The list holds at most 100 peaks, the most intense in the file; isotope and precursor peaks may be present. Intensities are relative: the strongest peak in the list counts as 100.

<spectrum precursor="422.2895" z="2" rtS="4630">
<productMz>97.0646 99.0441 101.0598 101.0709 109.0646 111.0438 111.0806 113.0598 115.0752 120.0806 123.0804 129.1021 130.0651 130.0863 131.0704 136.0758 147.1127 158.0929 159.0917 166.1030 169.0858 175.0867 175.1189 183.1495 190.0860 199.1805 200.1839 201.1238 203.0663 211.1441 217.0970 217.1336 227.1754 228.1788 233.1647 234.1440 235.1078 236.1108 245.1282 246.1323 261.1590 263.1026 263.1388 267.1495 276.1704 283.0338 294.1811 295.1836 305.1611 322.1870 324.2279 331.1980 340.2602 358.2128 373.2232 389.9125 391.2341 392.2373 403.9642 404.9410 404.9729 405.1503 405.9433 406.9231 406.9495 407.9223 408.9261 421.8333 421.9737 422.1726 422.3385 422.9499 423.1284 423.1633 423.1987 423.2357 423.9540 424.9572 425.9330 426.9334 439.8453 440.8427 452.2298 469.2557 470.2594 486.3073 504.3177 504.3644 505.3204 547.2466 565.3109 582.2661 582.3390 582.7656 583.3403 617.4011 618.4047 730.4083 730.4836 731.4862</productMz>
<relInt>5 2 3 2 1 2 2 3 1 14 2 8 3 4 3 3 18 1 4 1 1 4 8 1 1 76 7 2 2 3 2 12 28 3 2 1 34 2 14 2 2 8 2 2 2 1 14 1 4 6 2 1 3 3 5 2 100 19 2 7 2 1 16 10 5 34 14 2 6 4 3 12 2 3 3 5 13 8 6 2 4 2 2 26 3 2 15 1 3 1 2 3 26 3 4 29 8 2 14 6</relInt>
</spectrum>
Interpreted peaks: 147.1127 -> y(1); 294.1811 -> y(2); 391.2341 -> y(3); 504.3177 -> y(4); 617.4011 -> y(5); 730.4836 -> y(6); 227.1754 -> b(2); 340.2602 -> b(3); 129.1021 -> y(1)-18; 130.0863 -> y(1)-17; 276.1704 -> y(2)-18; 373.2232 -> y(3)-18; 486.3073 -> y(4)-18; 199.1805 -> a(2); 183.1495 -> int LP-28; 211.1441 -> int LP; 217.1336 -> int PF-28; 245.1282 -> int PF; 324.2279 -> int LLP; 358.2128 -> int LPF; 120.0806 -> imm. F; 200.1839 -> a(2) 13C; 228.1788 -> b(2) 13C; 246.1323 -> int PF 13C; 295.1836 -> y(2) 13C; 392.2373 -> y(3) 13C; 505.3204 -> y(4) 13C; 618.4047 -> y(5) 13C; 731.4862 -> y(6) 13C
Ranked matches:
- LLLLPFK (99%)
Calculated monoisotopic mass: 842.5630 Da | Matched intensity: 53% | Cleavages seen: 6 of 6 | Species: Entamoeba histolytica | Residues the ladder does not order: none

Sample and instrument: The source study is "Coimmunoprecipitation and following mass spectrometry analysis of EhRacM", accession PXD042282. The origin of the sample is Entamoeba histolytica HM-1:IMSS. Experimental condition: strain: HM-1:IMSS; material: trophozoites; genotype: empty vector (pEhEx-HA mock); treatment: DSP crosslinking; medium: BIS medium; extract: anti-HA co-immunoprecipitation eluate. The peptides result from digestion with trypsin. Run on Orbitrap Fusion Lumos.